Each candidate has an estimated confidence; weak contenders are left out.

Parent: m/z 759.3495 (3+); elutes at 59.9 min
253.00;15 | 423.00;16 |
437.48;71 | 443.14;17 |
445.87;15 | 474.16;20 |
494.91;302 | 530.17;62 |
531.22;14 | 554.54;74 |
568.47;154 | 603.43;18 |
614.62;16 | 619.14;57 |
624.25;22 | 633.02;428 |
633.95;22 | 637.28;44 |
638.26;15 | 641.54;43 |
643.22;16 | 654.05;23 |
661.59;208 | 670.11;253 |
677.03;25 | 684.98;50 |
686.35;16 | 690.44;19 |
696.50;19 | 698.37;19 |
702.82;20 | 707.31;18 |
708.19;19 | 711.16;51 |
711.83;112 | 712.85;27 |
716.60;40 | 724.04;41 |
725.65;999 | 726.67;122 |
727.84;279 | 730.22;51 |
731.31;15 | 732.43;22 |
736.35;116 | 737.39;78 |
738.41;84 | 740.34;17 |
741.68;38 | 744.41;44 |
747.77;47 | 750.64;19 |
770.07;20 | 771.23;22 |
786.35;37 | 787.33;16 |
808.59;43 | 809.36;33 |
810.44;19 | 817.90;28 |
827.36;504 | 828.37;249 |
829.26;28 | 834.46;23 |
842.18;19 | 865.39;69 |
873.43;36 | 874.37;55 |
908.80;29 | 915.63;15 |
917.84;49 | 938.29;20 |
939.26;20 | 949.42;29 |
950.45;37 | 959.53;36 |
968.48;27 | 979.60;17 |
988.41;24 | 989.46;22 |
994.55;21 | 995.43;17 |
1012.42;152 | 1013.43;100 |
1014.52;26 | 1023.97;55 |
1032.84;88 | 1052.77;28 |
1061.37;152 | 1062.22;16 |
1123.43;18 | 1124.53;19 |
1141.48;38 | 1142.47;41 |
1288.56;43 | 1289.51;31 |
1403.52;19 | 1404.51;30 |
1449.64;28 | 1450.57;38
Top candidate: (+229.16)-DEYVHDFEGQPSLSTEGH - 0.99
PTMs: a TMT 6/10/11-plex tag on the N-terminus
Chemical formula: C96[13C]4H143N24[15N]O36
Matched intensity: 56%
Organism: Homo sapiens
Observed mass: 2275.027 Da
Annotation: b10^2 725.65; y8 827.36; b8^2 633.02; b6^2 494.91; y8 M+1 828.37; b9^2 661.59; b7^2 568.47; b17^2 1061.37; y10 1012.42; b4 736.35; y10 M+1 1013.43; b16^2 1032.84; y5 530.17; y7 730.22; b3 637.28; y12 1288.56; y11 1141.48; b5 873.43; y12 M+1 1289.51; b10 1449.64; b6 988.41; y7 M+1 731.31; b3 M+1 638.26; y5 M+1 531.22

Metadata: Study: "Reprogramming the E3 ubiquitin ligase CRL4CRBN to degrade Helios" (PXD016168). Sample origin: Homo sapiens. Conditions of this sample: run type: fraction series; strain: Jurkat; material: cells; health: T-cell acute lymphoblastic leukemia cell line; time: 4 hours; tmt channels: vehicle (DMSO) x3, ALV1 1 µM, ALV2 1 µM; fraction: 2. Proteolysis: trypsin. For these measurements the instrument was Orbitrap Fusion Lumos and fragmentation was done by CID. Expect fragment mass errors of up to 0.5 m/z.